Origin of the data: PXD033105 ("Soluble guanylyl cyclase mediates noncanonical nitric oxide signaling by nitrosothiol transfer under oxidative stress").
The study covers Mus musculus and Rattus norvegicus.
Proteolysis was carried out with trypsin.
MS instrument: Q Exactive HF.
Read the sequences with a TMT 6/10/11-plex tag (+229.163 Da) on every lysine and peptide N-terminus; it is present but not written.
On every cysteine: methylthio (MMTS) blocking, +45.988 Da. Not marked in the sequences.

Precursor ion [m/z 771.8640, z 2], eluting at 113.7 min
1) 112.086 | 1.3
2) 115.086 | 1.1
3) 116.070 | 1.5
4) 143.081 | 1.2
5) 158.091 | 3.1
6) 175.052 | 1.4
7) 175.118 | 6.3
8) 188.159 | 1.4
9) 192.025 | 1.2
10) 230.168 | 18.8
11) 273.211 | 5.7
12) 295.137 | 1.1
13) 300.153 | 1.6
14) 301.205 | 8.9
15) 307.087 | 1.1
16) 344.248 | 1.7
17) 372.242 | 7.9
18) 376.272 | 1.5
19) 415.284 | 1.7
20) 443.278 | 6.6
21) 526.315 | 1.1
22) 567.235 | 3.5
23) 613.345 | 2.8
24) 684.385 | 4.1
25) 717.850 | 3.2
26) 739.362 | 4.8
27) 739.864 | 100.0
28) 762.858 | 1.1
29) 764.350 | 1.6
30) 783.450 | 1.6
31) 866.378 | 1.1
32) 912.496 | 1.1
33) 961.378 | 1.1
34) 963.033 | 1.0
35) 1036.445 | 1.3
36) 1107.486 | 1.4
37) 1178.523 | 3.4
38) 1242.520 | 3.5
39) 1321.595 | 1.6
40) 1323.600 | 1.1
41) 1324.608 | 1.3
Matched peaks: 175.118 y1 +R; 567.235 y5; 866.378 y8 +AVE; 1242.520 y12; 301.205 b1 +A; 372.242 b2 +A; 443.278 b3 +A; 158.091 y1-NH3; 307.087 y2-NH3; 1036.445 y10-CH4SO; 1107.486 y11-CH4SO; 1178.523 y12-CH4SO; 526.315 b4-CH4SO; 613.345 b5-CH4SO; 684.385 b6-CH4SO; 783.450 b7-CH4SO; 912.496 b8-CH4SO; 273.211 a1; 344.248 a2; 415.284 a3; 739.864 p-CH4SO^2; 762.858 p-H2O^2; 300.153 int. AVE; 112.086 imm. R-NH3; 230.168 cleaved tag
Call: AAAM[Oxidation]SAVEAATCR (confidence 99%)
Precursor error: -4.4 ppm | Share of listed intensity explained: 88% | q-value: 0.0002 | Species: Rattus norvegicus | Neutral mass: 1541.713 Da | Residues the ladder does not order: M4-S5, A6-E8, A9-C12